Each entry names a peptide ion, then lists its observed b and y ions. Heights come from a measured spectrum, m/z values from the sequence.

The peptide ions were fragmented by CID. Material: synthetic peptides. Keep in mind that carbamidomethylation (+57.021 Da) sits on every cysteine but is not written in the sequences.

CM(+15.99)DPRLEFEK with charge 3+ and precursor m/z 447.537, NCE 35
pic 147.113 intensité 1 <y1>
pic 212.116 intensité 1 <y3++>
pic 276.155 intensité 1 <y2>
pic 308.073 intensité 1 <b2>
pic 333.179 intensité 1 <y5++>
pic 338.631 intensité 1 <b5++>
pic 395.173 intensité 1 <b6++>
pic 411.229 intensité 1 <y6++>
pic 423.100 intensité 35 <b3>
pic 423.224 intensité 35 <y3>
pic 459.694 intensité 100 <b7++>
pic 459.756 intensité 100 <y7++>
pic 517.269 intensité 1 <y8++>
pic 552.266 intensité 1 <y4>
pic 590.787 intensité 1 <y9++>
pic 597.750 intensité 1 <b9++>
pic 665.350 intensité 1 <y5>
pic 676.254 intensité 1 <b5>
pic 789.338 intensité 1 <b6>
pic 918.381 intensité 1 <b7>
pic 918.504 intensité 1 <y7>

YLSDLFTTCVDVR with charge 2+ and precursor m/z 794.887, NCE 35
pic 274.187 intensité 18 <y2>
pic 277.155 intensité 8 <b2>
pic 364.187 intensité 4 <b3>
pic 375.184 intensité 1 <y6++>
pic 389.214 intensité 13 <y3>
pic 479.214 intensité 14 <b4>
pic 488.283 intensité 9 <y4>
pic 499.242 intensité 1 <y8++>
pic 555.784 intensité 1 <y9++>
pic 592.298 intensité 25 <b5>
pic 613.298 intensité 1 <y10++>
pic 648.313 intensité 35 <y5>
pic 656.814 intensité 11 <y11++>
pic 713.356 intensité 2 <y12++>
pic 739.366 intensité 29 <b6>
pic 749.361 intensité 40 <y6>
pic 840.414 intensité 12 <b7>
pic 850.409 intensité 87 <y7>
pic 941.461 intensité 9 <b8>
pic 997.477 intensité 100 <y8>
pic 1101.492 intensité 4 <b9>
pic 1110.561 intensité 15 <y9>
pic 1200.561 intensité 8 <b10>
pic 1225.588 intensité 11 <y10>
pic 1312.620 intensité 32 <y11>
pic 1315.588 intensité 17 <b11>
pic 1414.656 intensité 7 <b12>
pic 1425.704 intensité 1 <y12>

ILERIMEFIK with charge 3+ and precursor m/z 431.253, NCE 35
pic 147.113 intensité 1 <y1>
pic 204.136 intensité 1 <y3++>
pic 227.175 intensité 11 <b2>
pic 256.663 intensité 1 <b4++>
pic 260.197 intensité 1 <y2>
pic 313.205 intensité 1 <b5++>
pic 334.178 intensité 1 <y5++>
pic 356.218 intensité 1 <b3>
pic 378.725 intensité 1 <b6++>
pic 390.720 intensité 1 <y6++>
pic 407.265 intensité 2 <y3>
pic 443.247 intensité 1 <b7++>
pic 468.770 intensité 4 <y7++>
pic 512.319 intensité 1 <b4>
pic 516.781 intensité 1 <b8++>
pic 533.292 intensité 89 <y8++>
pic 536.308 intensité 3 <y4>
pic 589.834 intensité 100 <y9++>
pic 625.403 intensité 1 <b5>
pic 667.348 intensité 1 <y5>
pic 756.444 intensité 1 <b6>
pic 780.432 intensité 1 <y6>
pic 885.486 intensité 1 <b7>
pic 1032.555 intensité 1 <b8>

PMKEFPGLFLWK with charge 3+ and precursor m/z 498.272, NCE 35
pic 147.113 intensité 2 <y1>
pic 167.100 intensité 1 <y2++>
pic 223.642 intensité 1 <y3++>
pic 229.101 intensité 4 <b2>
pic 297.176 intensité 10 <y4++>
pic 317.157 intensité 11 <b5++>
pic 333.192 intensité 17 <y2>
pic 353.718 intensité 3 <y5++>
pic 357.195 intensité 6 <b3>
pic 365.683 intensité 17 <b6++>
pic 382.229 intensité 1 <y6++>
pic 394.194 intensité 9 <b7++>
pic 430.755 intensité 100 <y7++>
pic 446.276 intensité 25 <y3>
pic 450.736 intensité 39 <b8++>
pic 486.238 intensité 6 <b4>
pic 504.289 intensité 1 <y8++>
pic 524.270 intensité 10 <b9++>
pic 568.811 intensité 1 <y9++>
pic 580.812 intensité 8 <b10++>
pic 593.345 intensité 74 <y4>
pic 633.307 intensité 60 <b5>
pic 673.852 intensité 5 <b11++>
pic 698.378 intensité 43 <y11++>
pic 706.429 intensité 15 <y5>
pic 730.359 intensité 1 <b6>
pic 763.450 intensité 38 <y6>
pic 787.381 intensité 6 <b7>
pic 860.503 intensité 16 <y7>
pic 900.465 intensité 7 <b8>
pic 1007.571 intensité 2 <y8>
pic 1047.533 intensité 2 <b9>
pic 1136.614 intensité 2 <y9>
pic 1160.617 intensité 3 <b10>

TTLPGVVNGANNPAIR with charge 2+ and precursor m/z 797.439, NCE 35
pic 288.203 intensité 8 <y2>
pic 316.187 intensité 1 <b3>
pic 359.240 intensité 1 <y3>
pic 413.239 intensité 1 <b4>
pic 456.293 intensité 7 <y4>
pic 470.261 intensité 1 <b5>
pic 513.278 intensité 1 <y10++>
pic 569.329 intensité 4 <b6>
pic 570.336 intensité 4 <y5>
pic 591.323 intensité 1 <y12++>
pic 639.849 intensité 100 <y13++>
pic 668.398 intensité 5 <b7>
pic 684.379 intensité 4 <y6>
pic 696.391 intensité 20 <y14++>
pic 755.416 intensité 7 <y7>
pic 782.441 intensité 3 <b8>
pic 812.437 intensité 7 <y8>
pic 839.462 intensité 1 <b9>
pic 910.499 intensité 2 <b10>
pic 926.480 intensité 11 <y9>
pic 1024.542 intensité 2 <b11>
pic 1025.549 intensité 13 <y10>
pic 1124.617 intensité 1 <y11>
pic 1138.585 intensité 5 <b12>
pic 1181.639 intensité 1 <y12>
pic 1235.638 intensité 1 <b13>
pic 1278.691 intensité 8 <y13>
pic 1306.675 intensité 21 <b14>
pic 1391.775 intensité 1 <y14>
pic 1419.759 intensité 6 <b15>

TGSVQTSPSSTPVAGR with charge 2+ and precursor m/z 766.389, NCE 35
pic 232.140 intensité 1 <y2>
pic 246.108 intensité 1 <b3>
pic 303.178 intensité 4 <y3>
pic 345.177 intensité 2 <b4>
pic 402.246 intensité 1 <y4>
pic 473.235 intensité 5 <b5>
pic 499.299 intensité 32 <y5>
pic 530.275 intensité 1 <y11++>
pic 574.283 intensité 5 <b6>
pic 594.304 intensité 4 <y12++>
pic 600.346 intensité 8 <y6>
pic 661.315 intensité 13 <b7>
pic 687.355 intensité 7 <y14++>
pic 687.378 intensité 7 <y7>
pic 758.368 intensité 3 <b8>
pic 774.410 intensité 3 <y8>
pic 845.400 intensité 1 <b9>
pic 871.463 intensité 100 <y9>
pic 932.432 intensité 2 <b10>
pic 958.495 intensité 43 <y10>
pic 1033.480 intensité 9 <b11>
pic 1059.543 intensité 34 <y11>
pic 1130.532 intensité 1 <b12>
pic 1187.601 intensité 15 <y12>
pic 1229.601 intensité 4 <b13>
pic 1286.670 intensité 1 <y13>
pic 1300.638 intensité 3 <b14>
pic 1357.659 intensité 1 <b15>

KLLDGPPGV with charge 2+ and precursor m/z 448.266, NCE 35
pic 175.108 intensité 2 <y2>
pic 242.186 intensité 14 <b2>
pic 272.160 intensité 59 <y3>
pic 312.689 intensité 13 <b6++>
pic 355.270 intensité 88 <b3>
pic 361.216 intensité 44 <b7++>
pic 369.213 intensité 45 <y4>
pic 389.727 intensité 19 <b8++>
pic 426.235 intensité 100 <y5>
pic 470.297 intensité 93 <b4>
pic 527.319 intensité 29 <b5>
pic 541.262 intensité 86 <y6>
pic 624.372 intensité 70 <b6>
pic 654.346 intensité 28 <y7>
pic 721.424 intensité 3 <b7>
pic 767.430 intensité 2 <y8>
pic 778.446 intensité 47 <b8>

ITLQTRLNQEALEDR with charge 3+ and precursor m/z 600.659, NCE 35
pic 175.119 intensité 1 <y1>
pic 215.139 intensité 5 <b2>
pic 266.640 intensité 1 <y4++>
pic 290.146 intensité 4 <y2>
pic 302.158 intensité 2 <y5++>
pic 328.223 intensité 1 <b3>
pic 357.219 intensité 2 <b6++>
pic 366.680 intensité 1 <y6++>
pic 419.188 intensité 8 <y3>
pic 456.282 intensité 4 <b4>
pic 470.782 intensité 7 <b8++>
pic 487.731 intensité 5 <y8++>
pic 532.273 intensité 13 <y4>
pic 534.812 intensité 10 <b9++>
pic 544.273 intensité 7 <y9++>
pic 557.329 intensité 5 <b5>
pic 603.310 intensité 1 <y5>
pic 622.323 intensité 8 <y10++>
pic 634.852 intensité 13 <b11++>
pic 672.847 intensité 19 <y11++>
pic 691.394 intensité 4 <b12++>
pic 713.430 intensité 4 <b6>
pic 732.352 intensité 10 <y6>
pic 736.876 intensité 34 <y12++>
pic 755.915 intensité 1 <b13++>
pic 793.418 intensité 100 <y13++>
pic 813.428 intensité 3 <b14++>
pic 826.515 intensité 4 <b7>
pic 843.942 intensité 12 <y14++>
pic 860.411 intensité 3 <y7>
pic 940.557 intensité 8 <b8>
pic 974.454 intensité 3 <y8>
pic 1068.616 intensité 1 <b9>
pic 1087.538 intensité 1 <y9>
pic 1197.659 intensité 1 <b10>
pic 1268.696 intensité 1 <b11>

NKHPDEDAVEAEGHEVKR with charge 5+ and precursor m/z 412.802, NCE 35
pic 122.076 intensité 1 <b2++>
pic 175.119 intensité 1 <y1>
pic 190.606 intensité 1 <b3++>
pic 198.099 intensité 1 <b5+++>
pic 201.645 intensité 4 <y3++>
pic 223.466 intensité 1 <y5+++>
pic 241.114 intensité 1 <b6+++>
pic 242.473 intensité 1 <y6+++>
pic 243.145 intensité 1 <b2>
pic 266.166 intensité 1 <y4++>
pic 279.456 intensité 2 <b7+++>
pic 285.487 intensité 1 <y7+++>
pic 303.135 intensité 1 <b8+++>
pic 303.214 intensité 1 <y2>
pic 309.167 intensité 20 <y8+++>
pic 334.696 intensité 1 <y5++>
pic 336.158 intensité 5 <b9+++>
pic 352.181 intensité 12 <y9+++>
pic 361.167 intensité 1 <b6++>
pic 363.206 intensité 13 <y6++>
pic 379.172 intensité 8 <b10+++>
pic 380.204 intensité 5 <b3>
pic 385.204 intensité 6 <y10+++>
pic 402.282 intensité 2 <y3>
pic 418.680 intensité 11 <b7++>
pic 427.728 intensité 15 <y7++>
pic 445.865 intensité 9 <b12+++>
pic 454.199 intensité 100 <b8++>
pic 463.246 intensité 96 <y8++>
pic 477.257 intensité 1 <b4>
pic 503.733 intensité 49 <b9++>
pic 527.767 intensité 63 <y9++>
pic 528.581 intensité 60 <y14+++>
pic 531.325 intensité 1 <y4>
pic 553.573 intensité 3 <b15+++>
pic 560.932 intensité 1 <y15+++>
pic 568.254 intensité 15 <b10++>
pic 577.302 intensité 1 <y10++>
pic 586.596 intensité 1 <b16+++>
pic 592.284 intensité 1 <b5>
pic 603.773 intensité 2 <b11++>
pic 629.294 intensité 1 <b17+++>
pic 668.294 intensité 1 <b12++>
pic 668.384 intensité 1 <y5>
pic 696.805 intensité 1 <b13++>
pic 721.326 intensité 1 <b6>
pic 725.405 intensité 1 <y6>
pic 765.334 intensité 1 <b14++>
pic 792.368 intensité 1 <y14++>
pic 836.353 intensité 1 <b7>
pic 879.390 intensité 1 <b16++>
pic 907.390 intensité 1 <b8>
pic 909.424 intensité 1 <y16++>
pic 1006.459 intensité 1 <b9>

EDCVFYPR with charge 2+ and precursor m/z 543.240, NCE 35
pic 175.119 intensité 4 <y1>
pic 245.077 intensité 3 <b2>
pic 272.172 intensité 79 <y2>
pic 341.190 intensité 1 <y5++>
pic 405.107 intensité 9 <b3>
pic 421.205 intensité 12 <y6++>
pic 435.235 intensité 100 <y3>
pic 478.718 intensité 1 <y7++>
pic 504.176 intensité 17 <b4>
pic 582.303 intensité 83 <y4>
pic 651.244 intensité 16 <b5>
pic 681.372 intensité 17 <y5>
pic 814.308 intensité 15 <b6>
pic 841.403 intensité 7 <y6>
pic 911.360 intensité 1 <b7>
pic 956.429 intensité 1 <y7>

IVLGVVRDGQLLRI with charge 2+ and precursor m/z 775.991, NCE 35
pic 288.203 intensité 1 <y2>
pic 326.244 intensité 1 <b3>
pic 369.255 intensité 1 <b7++>
pic 383.265 intensité 1 <b4>
pic 401.287 intensité 1 <y3>
pic 407.743 intensité 1 <y7++>
pic 455.279 intensité 1 <b9++>
pic 482.334 intensité 1 <b5>
pic 514.371 intensité 1 <y4>
pic 519.309 intensité 1 <b10++>
pic 535.327 intensité 1 <y9++>
pic 581.402 intensité 1 <b6>
pic 584.862 intensité 1 <y10++>
pic 613.372 intensité 1 <y11++>
pic 632.393 intensité 1 <b12++>
pic 642.430 intensité 1 <y5>
pic 669.914 intensité 1 <y12++>
pic 699.451 intensité 20 <y6>
pic 710.443 intensité 12 <b13++>
pic 719.449 intensité 100 <y13++>
pic 737.503 intensité 3 <b7>
pic 814.478 intensité 3 <y7>
pic 852.530 intensité 22 <b8>
pic 909.552 intensité 1 <b9>
pic 970.579 intensité 1 <y8>
pic 1037.610 intensité 2 <b10>
pic 1069.648 intensité 1 <y9>
pic 1150.694 intensité 2 <b11>
pic 1168.716 intensité 1 <y10>
pic 1225.738 intensité 1 <y11>
pic 1263.778 intensité 3 <b12>
pic 1338.822 intensité 1 <y12>
pic 1419.879 intensité 1 <b13>
pic 1437.890 intensité 1 <y13>